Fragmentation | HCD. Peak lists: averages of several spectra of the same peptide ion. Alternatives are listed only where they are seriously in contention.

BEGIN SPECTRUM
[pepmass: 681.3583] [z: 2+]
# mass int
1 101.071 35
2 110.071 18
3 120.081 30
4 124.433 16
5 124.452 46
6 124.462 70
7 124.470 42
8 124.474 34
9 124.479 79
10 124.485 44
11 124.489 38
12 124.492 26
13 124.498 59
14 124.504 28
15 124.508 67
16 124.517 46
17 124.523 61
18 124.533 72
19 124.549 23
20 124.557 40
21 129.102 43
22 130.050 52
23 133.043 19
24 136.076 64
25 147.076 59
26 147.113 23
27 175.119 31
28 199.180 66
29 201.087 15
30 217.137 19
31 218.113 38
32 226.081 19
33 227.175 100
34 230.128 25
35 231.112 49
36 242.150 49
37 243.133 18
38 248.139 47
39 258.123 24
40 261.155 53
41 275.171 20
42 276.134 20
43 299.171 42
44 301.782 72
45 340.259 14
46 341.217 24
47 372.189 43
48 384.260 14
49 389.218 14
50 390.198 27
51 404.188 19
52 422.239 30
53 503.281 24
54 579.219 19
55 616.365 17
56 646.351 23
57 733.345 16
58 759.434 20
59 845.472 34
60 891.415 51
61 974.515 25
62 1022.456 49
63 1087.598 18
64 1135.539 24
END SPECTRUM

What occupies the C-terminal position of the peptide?
R, arginine.

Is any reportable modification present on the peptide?
No, none to report.

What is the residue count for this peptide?
12 residues long.

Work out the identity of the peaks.
175.119 y1
404.188 y3
733.345 y6
891.415 y8
1022.456 y9
1135.539 y10
227.175 b2
340.259 b3
199.180 a2

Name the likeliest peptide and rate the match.
LLIMSATLDNDR - very high, 99%

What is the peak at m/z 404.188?
m/z 404.188: y3, the last 3 residues (NDR), charge 1+.

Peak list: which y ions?
y1, y3, y6, y8, y9 and y10.

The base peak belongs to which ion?
You are looking at b2 at m/z 227.175, which corresponds to the first 2 residues (LL), charge 1+.